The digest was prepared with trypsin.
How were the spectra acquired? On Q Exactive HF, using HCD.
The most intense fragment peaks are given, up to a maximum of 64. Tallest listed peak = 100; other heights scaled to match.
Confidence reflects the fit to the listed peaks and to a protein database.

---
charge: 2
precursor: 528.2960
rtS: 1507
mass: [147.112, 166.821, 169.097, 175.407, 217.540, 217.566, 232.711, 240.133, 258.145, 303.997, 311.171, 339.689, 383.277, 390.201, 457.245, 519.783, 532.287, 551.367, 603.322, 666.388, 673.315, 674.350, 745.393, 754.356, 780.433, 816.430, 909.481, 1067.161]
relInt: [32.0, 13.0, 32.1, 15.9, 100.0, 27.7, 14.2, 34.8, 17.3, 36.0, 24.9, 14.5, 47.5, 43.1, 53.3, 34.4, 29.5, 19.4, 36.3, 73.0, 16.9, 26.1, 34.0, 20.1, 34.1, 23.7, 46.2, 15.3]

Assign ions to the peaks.
147.112 = y1 | 258.145 = y2-18 | 383.277 = b3 | 390.201 = y3 | 519.783 = p-17^2+ | 551.367 = b5 | 666.388 = b6 | 673.315 = y6 | 780.433 = b7 | 909.481 = b8

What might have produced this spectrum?
RLLPADNEK - 0.99

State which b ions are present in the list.
b3, b5, b6, b7 and b8.

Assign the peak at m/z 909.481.
The signal at m/z 909.481 corresponds to b8, namely the first 8 residues (RLLPADNE), charge 1+.

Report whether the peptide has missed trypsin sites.
The chain stayed uncut after R1, which makes 1.